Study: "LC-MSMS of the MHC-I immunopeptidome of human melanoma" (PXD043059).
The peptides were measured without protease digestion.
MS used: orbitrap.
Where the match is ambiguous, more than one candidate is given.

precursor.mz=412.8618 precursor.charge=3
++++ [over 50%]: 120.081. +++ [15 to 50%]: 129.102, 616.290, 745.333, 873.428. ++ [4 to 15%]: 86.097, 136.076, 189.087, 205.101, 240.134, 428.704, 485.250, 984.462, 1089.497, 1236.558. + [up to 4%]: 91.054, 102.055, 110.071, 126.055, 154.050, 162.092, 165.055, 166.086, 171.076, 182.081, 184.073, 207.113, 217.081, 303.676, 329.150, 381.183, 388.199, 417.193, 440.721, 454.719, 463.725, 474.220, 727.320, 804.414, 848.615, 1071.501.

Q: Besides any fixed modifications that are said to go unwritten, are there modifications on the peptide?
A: Modifications to report: none.

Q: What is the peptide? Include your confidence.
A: FSEKEMRFY
Assignment confidence: high, 99%

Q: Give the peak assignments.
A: {"102.055": "imm(E)", "120.081": "imm(F)", "136.076": "imm(Y)", "182.081": "y1", "189.087": "internal SE-CO", "207.113": "a2", "217.081": "internal SE", "329.150": "y2", "417.193": "internal EMR", "428.704": "y6-NH3 2+", "454.719": "b7 2+", "474.220": "internal SEKE", "485.250": "y3", "616.290": "y4", "727.320": "y5-H2O", "745.333": "y5", "873.428": "y6", "984.462": "y7-H2O", "1071.501": "y8-H2O", "1089.497": "y8"}

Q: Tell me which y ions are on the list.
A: y1, y2, y3, y4, y5, y6 and y8.

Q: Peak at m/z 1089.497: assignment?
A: The identity of the m/z 1089.497 peak is y8: the last 8 residues (SEKEMRFY), charge 1+.